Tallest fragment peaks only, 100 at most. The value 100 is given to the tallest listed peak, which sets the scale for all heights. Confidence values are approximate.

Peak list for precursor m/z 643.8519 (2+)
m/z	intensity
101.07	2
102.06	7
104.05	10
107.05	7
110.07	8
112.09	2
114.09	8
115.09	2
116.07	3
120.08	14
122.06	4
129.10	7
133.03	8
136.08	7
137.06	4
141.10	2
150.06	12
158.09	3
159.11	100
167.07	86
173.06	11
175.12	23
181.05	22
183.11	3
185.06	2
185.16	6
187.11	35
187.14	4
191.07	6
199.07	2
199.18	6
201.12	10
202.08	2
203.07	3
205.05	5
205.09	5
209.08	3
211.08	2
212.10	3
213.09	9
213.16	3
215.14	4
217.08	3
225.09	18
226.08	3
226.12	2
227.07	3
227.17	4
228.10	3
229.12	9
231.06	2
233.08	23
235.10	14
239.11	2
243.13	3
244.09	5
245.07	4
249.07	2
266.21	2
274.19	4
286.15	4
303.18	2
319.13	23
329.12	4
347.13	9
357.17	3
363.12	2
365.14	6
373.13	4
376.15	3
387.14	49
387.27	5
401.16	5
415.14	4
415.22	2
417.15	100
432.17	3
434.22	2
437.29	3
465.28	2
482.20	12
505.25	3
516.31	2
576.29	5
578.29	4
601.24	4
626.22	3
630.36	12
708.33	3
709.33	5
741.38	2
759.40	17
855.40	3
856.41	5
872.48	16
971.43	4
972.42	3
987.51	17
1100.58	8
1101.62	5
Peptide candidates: {"SVLDIENEIVR": "99%"}
Mods: none | Elemental formula: C55H95N15O20 | Calculated monoisotopic mass: 1285.6878 Da | Bonds covered: 8 of 10 | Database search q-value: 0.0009 | Neutral mass: 1285.689 Da | Peptide ends: one end was not made by the enzyme | Order not shown by the fragments: S1-V2, E8-I9
Fragment matches: 175.12 y(1), 274.19 y(2), 516.31 y(4), 630.36 y(5), 759.40 y(6), 872.48 y(7), 987.51 y(8), 187.11 b(2), 415.22 b(4), 158.09 y(1)-NH3, 741.38 y(6)-H2O, 159.11 a(2), 357.17 internal IEN, 373.13 internal ENE, 102.06 imm E, 112.09 imm R-NH3

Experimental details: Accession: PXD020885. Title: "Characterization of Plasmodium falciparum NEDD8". Taxonomy: Saccharomyces cerevisiae. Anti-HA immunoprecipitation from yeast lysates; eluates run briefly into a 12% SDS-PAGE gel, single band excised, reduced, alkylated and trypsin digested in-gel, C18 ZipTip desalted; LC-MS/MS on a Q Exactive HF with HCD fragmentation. Recorded for this sample: strain: BY4741; material: anti-HA immunoprecipitate of cell lysate; genotype: rub1 deletion expressing HA-tagged P. falciparum NEDD8; treatment: anti-HA immunoprecipitation; medium: YPD; extract: in-gel tryptic digest. Proteins were cut into peptides with trypsin. The mass spectrometer used was Q Exactive HF, with HCD as the fragmentation method.